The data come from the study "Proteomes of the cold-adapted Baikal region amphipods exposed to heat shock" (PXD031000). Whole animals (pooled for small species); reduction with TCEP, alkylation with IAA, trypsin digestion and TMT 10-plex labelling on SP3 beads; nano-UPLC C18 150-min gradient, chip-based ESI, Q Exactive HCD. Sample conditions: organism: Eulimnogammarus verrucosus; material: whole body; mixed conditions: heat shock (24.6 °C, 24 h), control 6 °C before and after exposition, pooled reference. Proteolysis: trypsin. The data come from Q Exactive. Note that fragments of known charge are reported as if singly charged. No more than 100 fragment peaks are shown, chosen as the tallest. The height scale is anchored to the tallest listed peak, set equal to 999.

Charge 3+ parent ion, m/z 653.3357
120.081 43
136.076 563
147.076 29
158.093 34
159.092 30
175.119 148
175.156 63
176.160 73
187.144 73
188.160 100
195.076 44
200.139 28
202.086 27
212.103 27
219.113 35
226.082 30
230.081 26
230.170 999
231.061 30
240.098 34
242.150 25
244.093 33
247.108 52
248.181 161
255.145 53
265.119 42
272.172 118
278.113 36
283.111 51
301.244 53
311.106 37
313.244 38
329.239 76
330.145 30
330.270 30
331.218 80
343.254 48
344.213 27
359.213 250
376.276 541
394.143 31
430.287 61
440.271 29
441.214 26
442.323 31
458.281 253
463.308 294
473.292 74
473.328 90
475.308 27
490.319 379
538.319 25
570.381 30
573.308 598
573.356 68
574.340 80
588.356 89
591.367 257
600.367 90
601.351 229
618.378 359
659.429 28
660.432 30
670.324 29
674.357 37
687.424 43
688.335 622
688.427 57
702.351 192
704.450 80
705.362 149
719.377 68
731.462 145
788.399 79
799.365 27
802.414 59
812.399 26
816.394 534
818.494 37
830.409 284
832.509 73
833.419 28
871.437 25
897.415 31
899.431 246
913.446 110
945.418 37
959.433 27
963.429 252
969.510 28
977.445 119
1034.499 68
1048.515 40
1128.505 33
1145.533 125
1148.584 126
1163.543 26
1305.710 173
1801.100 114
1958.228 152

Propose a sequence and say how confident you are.
(tmt)-EVDEQM(ox)YNIQSK(tmt) (0.99)

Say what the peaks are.
y1	376.276
y2	463.308
y3	591.367
y4	704.450
y5	818.494
b1	359.213
b2	458.281
b3	573.308
b4	702.351
b5	830.409
b6	977.445
y3-18	573.356
y3-17	574.340
y4-17	687.424
y4-17^2	344.213
b2-18	440.271
b5-18	812.399
b6-64	913.446
b6-18	959.433
a1	331.218
a2	430.287
a4	674.357
a5	802.414
immonium Y	136.076
tag ion	230.170
Further peaks fit a co-eluting peptide: (tmt)-EVDDQM(ox)YTIQNK(tmt) (3+), giving y2 490.319, y3 618.378, b4 688.335, y4 731.462, b5 816.394, y5 832.509, b6 963.429